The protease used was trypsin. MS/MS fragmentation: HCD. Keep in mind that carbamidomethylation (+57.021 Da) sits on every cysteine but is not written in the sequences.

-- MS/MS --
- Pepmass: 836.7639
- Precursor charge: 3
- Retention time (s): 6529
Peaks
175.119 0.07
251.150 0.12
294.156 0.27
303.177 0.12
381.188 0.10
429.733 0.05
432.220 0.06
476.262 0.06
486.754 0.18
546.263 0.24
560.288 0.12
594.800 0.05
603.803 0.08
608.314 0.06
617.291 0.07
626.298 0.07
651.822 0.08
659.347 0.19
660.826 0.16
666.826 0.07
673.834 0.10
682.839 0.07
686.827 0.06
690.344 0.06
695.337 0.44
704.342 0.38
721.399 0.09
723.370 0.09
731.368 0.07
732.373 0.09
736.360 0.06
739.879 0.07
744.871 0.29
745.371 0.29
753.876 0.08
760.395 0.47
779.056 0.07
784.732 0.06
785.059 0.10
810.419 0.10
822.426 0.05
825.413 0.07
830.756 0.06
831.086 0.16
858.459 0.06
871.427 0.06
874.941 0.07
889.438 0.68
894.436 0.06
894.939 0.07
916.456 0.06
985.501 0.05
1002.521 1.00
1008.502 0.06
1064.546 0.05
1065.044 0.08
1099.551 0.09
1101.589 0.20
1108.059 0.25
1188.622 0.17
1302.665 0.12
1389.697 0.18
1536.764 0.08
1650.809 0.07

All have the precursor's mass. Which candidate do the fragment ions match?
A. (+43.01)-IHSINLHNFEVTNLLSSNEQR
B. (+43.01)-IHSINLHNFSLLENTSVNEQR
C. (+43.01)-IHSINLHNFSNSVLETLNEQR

Option C. Matches among the b and y ions: 18 for A, 21 for B and 31 for C.

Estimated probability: 0.90
Fragment ions: y1 175.119, LH internal 251.150, b2 294.156, y2 303.177, b3 381.188, b7^2 429.733, y3 432.220, b4-H2O 476.262, b8^2 486.754, y4 546.263, b9^2 560.288, b10-H2O^2 594.800, b10^2 603.803, b5 608.314, b11-H2O^2 651.822, y5 659.347, b11^2 660.826, b12-H2O^2 695.337, b12^2 704.342, b6 721.399, b13-H2O^2 744.871, b13-H2O^2 13C 745.371, b13^2 753.876, y6 760.395, y20^3 784.732, y20^3 13C 785.059, b14^2 810.419, p-H2O^3 830.756, p-NH3^3 831.086, b7 858.459, y7-H2O 871.427, b15^2 874.941, y7 889.438, y15^2 894.436, y15^2 13C 894.939, b16-H2O^2 916.456, y8-NH3 985.501, y8 1002.521, y18^2 1064.546, y18^2 13C 1065.044, y19-NH3^2 1099.551, y9 1101.589, y19^2 1108.059, y10 1188.622, y11 1302.665, y12 1389.697, y13 1536.764, y14 1650.809